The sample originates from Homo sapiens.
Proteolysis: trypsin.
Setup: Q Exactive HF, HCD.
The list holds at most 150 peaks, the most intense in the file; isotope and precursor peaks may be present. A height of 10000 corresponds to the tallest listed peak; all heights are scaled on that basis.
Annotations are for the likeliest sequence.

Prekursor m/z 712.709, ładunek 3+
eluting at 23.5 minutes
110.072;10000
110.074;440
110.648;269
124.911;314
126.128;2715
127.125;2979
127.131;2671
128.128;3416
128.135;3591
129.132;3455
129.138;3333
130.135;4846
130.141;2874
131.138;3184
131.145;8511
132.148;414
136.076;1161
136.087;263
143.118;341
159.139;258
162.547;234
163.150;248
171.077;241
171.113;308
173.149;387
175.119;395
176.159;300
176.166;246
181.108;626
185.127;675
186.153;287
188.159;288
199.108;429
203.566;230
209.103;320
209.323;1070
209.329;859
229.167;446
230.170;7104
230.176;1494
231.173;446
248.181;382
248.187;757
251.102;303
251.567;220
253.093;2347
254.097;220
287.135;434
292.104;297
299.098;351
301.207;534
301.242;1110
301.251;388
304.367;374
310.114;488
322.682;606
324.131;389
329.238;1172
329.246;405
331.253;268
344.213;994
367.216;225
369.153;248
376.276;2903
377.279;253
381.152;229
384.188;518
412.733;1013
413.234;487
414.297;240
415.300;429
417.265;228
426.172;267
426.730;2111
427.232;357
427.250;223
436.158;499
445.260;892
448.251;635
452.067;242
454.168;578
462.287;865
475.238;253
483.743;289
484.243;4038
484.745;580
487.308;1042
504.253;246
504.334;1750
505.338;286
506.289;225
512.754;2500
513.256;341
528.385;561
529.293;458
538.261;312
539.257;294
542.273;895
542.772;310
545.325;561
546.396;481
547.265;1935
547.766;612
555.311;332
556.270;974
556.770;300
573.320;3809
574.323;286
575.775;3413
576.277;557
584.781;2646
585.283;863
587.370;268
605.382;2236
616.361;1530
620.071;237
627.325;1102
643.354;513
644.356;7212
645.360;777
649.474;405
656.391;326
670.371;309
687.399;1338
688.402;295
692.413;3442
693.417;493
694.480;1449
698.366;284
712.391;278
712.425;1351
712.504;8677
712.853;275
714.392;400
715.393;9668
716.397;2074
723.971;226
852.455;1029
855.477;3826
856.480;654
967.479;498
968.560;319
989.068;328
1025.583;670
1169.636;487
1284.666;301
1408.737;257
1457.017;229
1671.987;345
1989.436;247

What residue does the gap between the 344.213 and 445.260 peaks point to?
Difference 101.047, in line with threonine (T) (residue mass 101.048).

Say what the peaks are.
376.276,y1 +K[TMT6plex]
504.334,y2 +Q
605.382,y3 +T
692.413,y4 +S
855.477,y5 +Y
968.560,y6 +I
1025.583,y7 +G
1169.636,y9 +GS
1284.666,y10 +D
344.213,b1 +[TMT6plex]-N
445.260,b2 +T
573.320,b3 +Q
644.356,b4 +A
715.393,b5 +A
852.455,b6 +H
426.730,b6++
967.479,b7 +D
484.243,b7++
512.754,b8++ +G
556.270,b9++ +S
584.781,b10++ +G
487.308,y2-NH3
587.370,y3-H2O
427.250,b2-H2O
555.311,b3-H2O
627.325,b4-NH3
698.366,b5-NH3
475.238,b7-H2O++
547.265,b9-H2O++
575.775,b10-H2O++
417.265,a2
545.325,a3
616.361,a4
687.399,a5
143.118,internal-GI-CO
171.113,internal-GI
181.108,internal-AH-CO
209.103,internal-AH
251.102,internal-YS
253.093,internal-HD
310.114,internal-HDG
324.131,internal-AHD
381.152,internal-AHDG
110.072,imm H
136.076,imm Y
230.170,whole tag
126.128,tag reporter
127.125,tag reporter
127.131,tag reporter
128.128,tag reporter
128.135,tag reporter
129.132,tag reporter
129.138,tag reporter
130.135,tag reporter
130.141,tag reporter
131.138,tag reporter
131.145,tag reporter
132.148,tag reporter M+1
231.173,whole tag M+1
254.097,internal-HD M+1
377.279,y1 M+1
427.232,b6++ M+1
484.745,b7++ M+1
505.338,y2 M+1
513.256,b8++ M+1
547.766,b9-H2O++ M+1
556.770,b9++ M+1
574.323,b3 M+1
576.277,b10-H2O++ M+1
585.283,b10++ M+1
645.360,b4 M+1
688.402,a5 M+1
693.417,y4 M+1
716.397,b5 M+1
856.480,y5 M+1

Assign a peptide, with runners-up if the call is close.
[TMT6plex]-NTQAAHDGSGIYSTQK[TMT6plex]
Certainty: 0.99

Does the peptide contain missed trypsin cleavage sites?
No.